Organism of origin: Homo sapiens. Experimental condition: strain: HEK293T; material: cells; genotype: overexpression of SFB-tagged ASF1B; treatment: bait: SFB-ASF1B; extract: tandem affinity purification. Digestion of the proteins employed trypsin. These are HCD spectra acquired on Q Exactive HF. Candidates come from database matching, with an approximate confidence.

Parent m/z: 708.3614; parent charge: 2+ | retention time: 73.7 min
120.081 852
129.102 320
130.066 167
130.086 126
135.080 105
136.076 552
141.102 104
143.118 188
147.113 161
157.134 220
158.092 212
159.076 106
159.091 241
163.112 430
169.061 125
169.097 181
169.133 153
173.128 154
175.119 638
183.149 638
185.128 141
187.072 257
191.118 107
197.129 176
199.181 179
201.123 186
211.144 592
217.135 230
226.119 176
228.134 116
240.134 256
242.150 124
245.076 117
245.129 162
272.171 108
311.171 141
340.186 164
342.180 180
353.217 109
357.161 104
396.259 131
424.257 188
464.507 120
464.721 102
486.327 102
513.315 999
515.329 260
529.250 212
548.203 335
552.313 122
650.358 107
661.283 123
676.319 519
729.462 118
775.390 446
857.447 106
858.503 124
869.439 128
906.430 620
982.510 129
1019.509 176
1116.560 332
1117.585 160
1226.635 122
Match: EGLPLMVFAN(-nh3)WR
Posterior probability: 70%
Other possibilities: something unlisted - 30%
Annotated peaks: y1 +R (175.119); y4 +AN(-nh3)W (529.250); y5 +F (676.319); y6 +V (775.390); y7 +M (906.430); y8 +L (1019.509); y9 +P (1116.560); b2 +EG (187.072); y1-NH3 (158.092); b2-H2O (169.061); a2 (159.076); Imm-F (120.081); Imm-W (159.091)